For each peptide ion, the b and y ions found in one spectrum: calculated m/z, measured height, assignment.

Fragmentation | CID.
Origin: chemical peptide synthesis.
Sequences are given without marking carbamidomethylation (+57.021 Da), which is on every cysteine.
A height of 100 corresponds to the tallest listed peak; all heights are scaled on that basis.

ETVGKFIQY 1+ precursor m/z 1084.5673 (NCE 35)
955.52, 11.00% y8
903.49, 91.02% b8
854.48, 24.00% y7
775.43, 100.00% b7
755.41, 62.01% y6
698.39, 13.00% y5
662.35, 45.00% b6
570.29, 1.00% y4
515.28, 23.00% b5
387.19, 4.00% b4

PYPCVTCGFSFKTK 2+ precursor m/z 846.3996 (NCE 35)
1431.68, 9.00% y12
1174.59, 3.00% y10
1075.52, 4.00% y9
974.48, 2.00% y8
814.45, 12.00% y7
797.87, 5.00% y13^2
773.35, 2.00% b13^2
757.42, 2.00% y6
718.32, 5.00% b6
716.34, 100.00% y12^2
610.36, 3.00% y5

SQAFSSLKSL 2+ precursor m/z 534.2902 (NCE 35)
936.48, 17.00% b9
852.48, 100.00% y8
849.45, 46.00% b8
781.45, 52.00% y7
721.35, 35.01% b7
634.38, 60.01% y6
608.27, 5.00% b6
547.34, 16.00% y5
521.24, 7.00% b5
490.77, 6.00% y9^2
468.74, 30.00% b9^2
460.31, 32.01% y4
434.20, 21.00% b4
426.74, 4.00% y8^2
425.23, 5.00% b8^2
347.23, 23.00% y3
287.14, 30.00% b3
219.13, 32.01% y2
216.10, 36.01% b2

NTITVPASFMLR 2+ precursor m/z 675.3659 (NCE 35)
1134.63, 7.00% y10
1021.55, 34.01% y9
931.49, 4.00% b9
920.50, 11.00% y8
821.43, 100.00% y7
784.42, 1.00% b8
724.38, 1.00% y6
653.34, 3.00% y5
626.35, 1.00% b6
618.34, 2.00% y11^2
567.82, 6.00% y10^2
566.31, 3.00% y4
529.30, 9.00% b5
511.28, 38.99% y9^2
430.23, 5.00% b4
419.24, 4.00% y3
329.18, 6.00% b3
216.10, 2.00% b2

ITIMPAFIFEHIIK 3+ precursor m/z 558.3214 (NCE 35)
786.45, 6.00% y6
780.44, 28.00% y13^2
729.91, 100.00% y12^2
673.37, 17.00% y11^2
607.85, 12.00% y10^2
215.14, 6.00% b2
187.14, 3.00% y3^2